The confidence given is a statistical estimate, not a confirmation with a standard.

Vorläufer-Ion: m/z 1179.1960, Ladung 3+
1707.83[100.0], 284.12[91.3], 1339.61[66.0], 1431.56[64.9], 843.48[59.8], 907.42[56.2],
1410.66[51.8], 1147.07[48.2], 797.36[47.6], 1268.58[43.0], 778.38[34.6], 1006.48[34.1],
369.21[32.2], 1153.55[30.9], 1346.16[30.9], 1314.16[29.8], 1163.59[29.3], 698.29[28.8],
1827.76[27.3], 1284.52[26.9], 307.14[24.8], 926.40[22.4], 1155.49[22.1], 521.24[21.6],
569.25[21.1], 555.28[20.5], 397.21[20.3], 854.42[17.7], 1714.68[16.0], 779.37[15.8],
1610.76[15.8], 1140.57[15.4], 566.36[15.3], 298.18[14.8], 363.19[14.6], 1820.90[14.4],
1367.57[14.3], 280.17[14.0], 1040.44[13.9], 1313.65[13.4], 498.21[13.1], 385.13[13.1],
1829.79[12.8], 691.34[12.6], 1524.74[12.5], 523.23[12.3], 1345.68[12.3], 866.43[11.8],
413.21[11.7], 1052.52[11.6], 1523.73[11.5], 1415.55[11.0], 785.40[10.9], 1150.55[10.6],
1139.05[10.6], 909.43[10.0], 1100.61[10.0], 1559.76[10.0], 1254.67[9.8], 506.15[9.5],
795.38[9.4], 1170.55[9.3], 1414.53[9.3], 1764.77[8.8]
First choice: SHC[+57.0215]IAEVENDEM[+15.9949]PADLPSLAADFVESK[+43.0058]DVC[+57.0215]K (85%)
Modifications: carbamidomethylation on C3, oxidation on M12, carbamylation on K27 and carbamidomethylation on C30 | Calculated monoisotopic mass: 3534.5589 Da | Error: +2.1 ppm | Intensity explained: 42% | Bond coverage: 16 of 30 | Protein: Albumin (ALB, P02768) | Observed mass: 3534.566 Da | Order taken from the database: S1-C3, P13-D15, P17-S18, L19-E25, S26-K27, D28-V29, C30-K31
Peak assignments:
| m/z | ion |
|---|---|
| 307.14 | y(2)+ |
| 521.24 | y(4)+ |
| 779.37 | y(6)+ |
| 1524.74 | y(13)+ |
| 385.13 | b(3)+ |
| 498.21 | b(4)+ |
| 569.25 | b(5)+ |
| 698.29 | b(6)+ |
| 797.36 | b(7)+ |
| 926.40 | b(8)+ |
| 1040.44 | b(9)+ |
| 1155.49 | b(10)+ |
| 1284.52 | b(11)+ |
| 1431.56 | b(12)+ |
| 1714.68 | b(15)+ |
| 1827.76 | b(16)+ |
| 1410.66 | y(25)-H2O++ |
| 1414.53 | b(12)-NH3+ |
| 280.17 | int. LPS-H2O |
| 284.12 | int. PAD |
| 298.18 | int. LPS |
| 369.21 | int. PSLA |
| 397.21 | int. PADL |
| 506.15 | int. NDEM[+15.9949] |
| 555.28 | int. PSLAAD |

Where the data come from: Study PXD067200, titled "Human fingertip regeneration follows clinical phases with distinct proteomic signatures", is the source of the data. This sample is of Homo sapiens origin. Conditions of this sample: material: wound fluid; clinical group: fingertip amputation wound; treatment: silicone finger cap. Cleaved with trypsin. The instrument was Q Exactive HF.